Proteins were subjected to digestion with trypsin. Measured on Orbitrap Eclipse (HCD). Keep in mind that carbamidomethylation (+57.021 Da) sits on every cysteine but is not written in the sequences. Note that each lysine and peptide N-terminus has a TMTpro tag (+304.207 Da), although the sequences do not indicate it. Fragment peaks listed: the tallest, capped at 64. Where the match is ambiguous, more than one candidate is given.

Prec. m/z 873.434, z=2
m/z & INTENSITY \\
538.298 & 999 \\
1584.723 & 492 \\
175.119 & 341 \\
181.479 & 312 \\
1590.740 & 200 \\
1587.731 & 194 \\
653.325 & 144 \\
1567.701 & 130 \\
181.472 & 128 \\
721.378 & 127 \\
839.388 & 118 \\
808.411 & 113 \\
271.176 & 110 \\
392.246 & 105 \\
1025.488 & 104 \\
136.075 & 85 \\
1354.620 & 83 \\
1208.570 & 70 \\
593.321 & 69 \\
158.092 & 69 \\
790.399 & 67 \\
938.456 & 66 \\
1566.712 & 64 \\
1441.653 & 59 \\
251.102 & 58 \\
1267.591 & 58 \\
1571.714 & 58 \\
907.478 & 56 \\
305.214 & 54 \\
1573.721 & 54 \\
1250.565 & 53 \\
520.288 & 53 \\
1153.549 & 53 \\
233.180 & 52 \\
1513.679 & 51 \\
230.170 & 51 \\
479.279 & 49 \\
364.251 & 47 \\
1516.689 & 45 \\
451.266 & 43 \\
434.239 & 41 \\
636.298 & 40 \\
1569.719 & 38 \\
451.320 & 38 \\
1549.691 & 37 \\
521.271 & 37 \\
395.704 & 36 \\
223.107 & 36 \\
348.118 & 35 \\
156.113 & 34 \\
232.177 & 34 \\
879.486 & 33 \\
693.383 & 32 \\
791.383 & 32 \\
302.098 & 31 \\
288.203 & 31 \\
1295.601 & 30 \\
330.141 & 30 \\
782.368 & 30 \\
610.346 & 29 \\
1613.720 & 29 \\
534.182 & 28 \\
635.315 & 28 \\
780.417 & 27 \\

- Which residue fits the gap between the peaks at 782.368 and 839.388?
  The spacing of 57.020 matches glycine (G), whose residue mass is 57.021.

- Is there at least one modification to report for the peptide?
  No.

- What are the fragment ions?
  136.075 [Y immonium], 158.092 [y1-NH3], 175.119 [y1], 223.107 [internal SY-CO], 251.102 [internal SY], 271.176 [y2-NH3], 288.203 [y2], 302.098 [internal GED], 305.214 [cleaved tag], 330.141 [internal SNQ], 364.251 [a1], 392.246 [b1], 434.239 [y3-NH3], 451.266 [y3], 479.279 [b2], 520.288 [y4-H2O], 521.271 [y4-NH3], 538.298 [y4], 593.321 [b3], 635.315 [y5-H2O], 636.298 [y5-NH3], 653.325 [y5], 693.383 [a4], 721.378 [b4], 780.417 [a5], 782.368 [y6], 790.399 [b5-H2O], 791.383 [b5-NH3], 808.411 [b5], 839.388 [y7], 879.486 [a6], 907.478 [b6], 938.456 [y8], 1025.488 [y9], 1153.549 [y10], 1208.570 [b9], 1250.565 [y11-NH3], 1267.591 [y11], 1295.601 [b10], 1354.620 [y12]

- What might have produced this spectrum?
  SSNQSVGEDSYLR
Posterior probability: 0.99
Competing matches: -

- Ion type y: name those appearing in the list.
  y1, y2, y3, y4, y5, y6, y7, y8, y9, y10, y11 and y12.